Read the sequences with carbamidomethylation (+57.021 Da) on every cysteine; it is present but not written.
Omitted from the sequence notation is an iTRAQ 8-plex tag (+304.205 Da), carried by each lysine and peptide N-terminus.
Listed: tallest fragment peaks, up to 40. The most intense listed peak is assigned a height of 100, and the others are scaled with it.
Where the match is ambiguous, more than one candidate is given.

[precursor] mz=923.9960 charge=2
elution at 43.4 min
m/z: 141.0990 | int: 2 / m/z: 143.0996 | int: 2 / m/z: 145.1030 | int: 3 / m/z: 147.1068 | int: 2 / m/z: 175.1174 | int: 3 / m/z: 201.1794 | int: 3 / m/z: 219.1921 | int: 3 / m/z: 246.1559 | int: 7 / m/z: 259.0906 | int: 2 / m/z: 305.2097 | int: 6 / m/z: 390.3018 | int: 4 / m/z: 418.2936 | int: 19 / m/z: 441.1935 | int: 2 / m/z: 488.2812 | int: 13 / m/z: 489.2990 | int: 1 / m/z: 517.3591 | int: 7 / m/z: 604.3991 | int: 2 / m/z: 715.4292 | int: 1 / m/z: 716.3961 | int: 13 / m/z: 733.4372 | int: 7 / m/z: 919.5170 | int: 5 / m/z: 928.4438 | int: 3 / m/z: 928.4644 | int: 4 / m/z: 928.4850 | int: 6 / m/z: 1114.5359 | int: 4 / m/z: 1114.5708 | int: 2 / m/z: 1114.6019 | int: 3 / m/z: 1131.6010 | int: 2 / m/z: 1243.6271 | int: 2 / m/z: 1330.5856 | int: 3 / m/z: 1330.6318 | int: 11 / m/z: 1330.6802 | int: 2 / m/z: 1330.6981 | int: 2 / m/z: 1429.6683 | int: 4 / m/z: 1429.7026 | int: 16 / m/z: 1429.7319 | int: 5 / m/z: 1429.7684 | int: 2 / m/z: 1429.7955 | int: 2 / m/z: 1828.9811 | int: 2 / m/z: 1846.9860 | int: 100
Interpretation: IVSEWPDLDLEAR (0.99)
Chemical formula: C76[13C]7H131N20[15N]O26 | Precursor mass error: -0.3 ppm | Intensity explained: 80% | Backbone bonds with an ion: 9 of 12 | Measured neutral mass: 1845.977 Da | Stretches of unproven order: P6-D7, L8-D9, L10-E11
Peak labels:
m/z: 141.0990 | int: 2 | annotation: unknown / m/z: 143.0996 | int: 2 | annotation: unknown / m/z: 145.1030 | int: 3 | annotation: unknown / m/z: 147.1068 | int: 2 | annotation: unknown / m/z: 175.1174 | int: 3 | annotation: y1 / m/z: 201.1794 | int: 3 | annotation: unknown / m/z: 219.1921 | int: 3 | annotation: unknown / m/z: 246.1559 | int: 7 | annotation: y2 / m/z: 259.0906 | int: 2 | annotation: unknown / m/z: 305.2097 | int: 6 | annotation: tag ion / m/z: 390.3018 | int: 4 | annotation: a1 / m/z: 418.2936 | int: 19 | annotation: b1 / m/z: 441.1935 | int: 2 | annotation: int. PDLD / m/z: 488.2812 | int: 13 | annotation: y4 / m/z: 489.2990 | int: 1 | annotation: unknown / m/z: 517.3591 | int: 7 | annotation: b2 / m/z: 604.3991 | int: 2 | annotation: b3 / m/z: 715.4292 | int: 1 | annotation: b4-H2O / m/z: 716.3961 | int: 13 | annotation: y6 / m/z: 733.4372 | int: 7 | annotation: b4 / m/z: 919.5170 | int: 5 | annotation: b5 / m/z: 928.4438 | int: 3 | annotation: unknown / m/z: 928.4644 | int: 4 | annotation: y8 / m/z: 928.4850 | int: 6 | annotation: unknown / m/z: 1114.5359 | int: 4 | annotation: y9 / m/z: 1114.5708 | int: 2 | annotation: unknown / m/z: 1114.6019 | int: 3 | annotation: unknown / m/z: 1131.6010 | int: 2 | annotation: b7 / m/z: 1243.6271 | int: 2 | annotation: unknown / m/z: 1330.5856 | int: 3 | annotation: unknown / m/z: 1330.6318 | int: 11 | annotation: y11 / m/z: 1330.6802 | int: 2 | annotation: unknown / m/z: 1330.6981 | int: 2 | annotation: unknown / m/z: 1429.6683 | int: 4 | annotation: unknown / m/z: 1429.7026 | int: 16 | annotation: y12 / m/z: 1429.7319 | int: 5 | annotation: unknown / m/z: 1429.7684 | int: 2 | annotation: unknown / m/z: 1429.7955 | int: 2 | annotation: unknown / m/z: 1828.9811 | int: 2 | annotation: unknown / m/z: 1846.9860 | int: 100 | annotation: prec

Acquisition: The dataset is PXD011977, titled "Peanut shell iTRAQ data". Source organism: Arachis hypogaea. Sample conditions: run type: fraction series; material: shell; extract: high-pH reversed-phase peptide fraction; itraq channels: mixed treatment conditions. Protease: trypsin. Spectra from TripleTOF 5600.